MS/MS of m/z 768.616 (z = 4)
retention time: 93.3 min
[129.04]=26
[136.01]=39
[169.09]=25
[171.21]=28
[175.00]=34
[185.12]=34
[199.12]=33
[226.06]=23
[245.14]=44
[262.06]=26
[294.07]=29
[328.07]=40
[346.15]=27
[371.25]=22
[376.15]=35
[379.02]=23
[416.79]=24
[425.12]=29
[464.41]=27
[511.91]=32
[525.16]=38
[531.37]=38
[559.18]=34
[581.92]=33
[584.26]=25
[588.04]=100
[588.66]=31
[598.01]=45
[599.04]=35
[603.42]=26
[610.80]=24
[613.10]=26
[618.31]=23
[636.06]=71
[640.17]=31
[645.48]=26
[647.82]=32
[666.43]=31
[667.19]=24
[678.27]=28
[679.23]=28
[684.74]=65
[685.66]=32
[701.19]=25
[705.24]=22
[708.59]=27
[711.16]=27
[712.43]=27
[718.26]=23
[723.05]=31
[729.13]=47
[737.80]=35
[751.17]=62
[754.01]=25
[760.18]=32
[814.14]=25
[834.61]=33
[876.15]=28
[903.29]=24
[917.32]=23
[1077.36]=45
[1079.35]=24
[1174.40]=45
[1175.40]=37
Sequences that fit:
- SDHGNAFFPNSPSPFTPPPPQTPSPHGTR | 0.90
Modifications: none | Elemental formula: C138H195N39O42 | Theoretical neutral mass: 3070.4322 Da | Explained intensity: 24% | Organism: Homo sapiens | Order taken from the database: S1-G4, N5-A6, P9-T16, P20-T22, P23-T28
Peak labels: 175.00 (y1+); 751.17 (y7+); 376.15 (y7++); 1077.36 (y10+); 1174.40 (y11+); 684.74 (y13++); 199.12 (b4++); 581.92 (b6+); 729.13 (b7+); 876.15 (b8+); 379.02 (b4-H2O+); 711.16 (b7-H2O+); 1175.40 (y11+ M+1)

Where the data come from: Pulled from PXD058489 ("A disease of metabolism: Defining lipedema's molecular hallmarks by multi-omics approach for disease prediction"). Taxon: Homo sapiens. Sample conditions: run type: fraction series; material: subcutaneous adipose tissue; fraction: gel slice 1. Protease used: trypsin. The measurements were made on Orbitrap Fusion Lumos. Low-resolution MS/MS; allow 0.5 m/z on fragment masses.